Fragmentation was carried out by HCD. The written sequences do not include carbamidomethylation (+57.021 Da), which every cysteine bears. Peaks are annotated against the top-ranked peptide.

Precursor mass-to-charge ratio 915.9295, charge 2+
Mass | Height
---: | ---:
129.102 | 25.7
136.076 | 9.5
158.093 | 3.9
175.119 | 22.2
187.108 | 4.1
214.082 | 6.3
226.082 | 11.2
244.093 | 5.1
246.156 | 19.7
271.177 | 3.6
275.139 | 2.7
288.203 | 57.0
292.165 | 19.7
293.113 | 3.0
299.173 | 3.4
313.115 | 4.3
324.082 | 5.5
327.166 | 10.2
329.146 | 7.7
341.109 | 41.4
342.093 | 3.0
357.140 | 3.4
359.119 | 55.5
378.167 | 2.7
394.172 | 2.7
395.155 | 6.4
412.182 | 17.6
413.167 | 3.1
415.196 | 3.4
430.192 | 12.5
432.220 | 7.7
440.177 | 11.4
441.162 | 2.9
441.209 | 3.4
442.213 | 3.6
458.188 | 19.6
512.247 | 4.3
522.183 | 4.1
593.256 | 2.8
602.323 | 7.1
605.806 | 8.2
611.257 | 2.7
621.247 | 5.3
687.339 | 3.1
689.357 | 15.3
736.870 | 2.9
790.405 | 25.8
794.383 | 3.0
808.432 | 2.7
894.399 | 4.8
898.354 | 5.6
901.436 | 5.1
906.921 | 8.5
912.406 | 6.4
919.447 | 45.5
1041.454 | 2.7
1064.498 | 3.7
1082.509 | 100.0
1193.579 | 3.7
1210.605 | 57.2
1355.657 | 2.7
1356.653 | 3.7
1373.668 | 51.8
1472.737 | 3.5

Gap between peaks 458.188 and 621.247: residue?
Difference 163.059, in line with tyrosine (Y) (residue mass 163.063).

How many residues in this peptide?
16 residues long.

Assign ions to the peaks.
175.119 y1 | 246.156 y2 | 432.220 y4 | 602.323 y6 | 689.357 y7 | 790.405 y8 | 919.447 y9 | 1082.509 y10 | 1210.605 y11 | 605.806 y11²⁺ | 1373.668 y12 | 687.339 y12²⁺ | 1472.737 y13 | 736.870 y13²⁺ | 794.383 y14²⁺ | 244.093 b2 | 359.119 b3 | 458.188 b4 | 621.247 b5 | 912.406 b7 | 1041.454 b8 | 158.093 y1-NH3 | 415.196 y4-NH3 | 901.436 y9-H2O | 1064.498 y10-H2O | 1193.579 y11-NH3 | 1355.657 y12-H2O | 1356.653 y12-NH3 | 226.082 b2-H2O | 341.109 b3-H2O | 342.093 b3-NH3 | 440.177 b4-H2O | 441.162 b4-NH3 | 894.399 b7-H2O | 430.192 a4 | 593.256 a5 | 906.921 p-H2O²⁺ | 292.165 YK internal | 293.113 YE internal | 329.146 NDV internal | 378.167 DVY internal | 136.076 Imm-Y

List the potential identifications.
ENDVYKYETSGIGEAR
Certainty: 0.99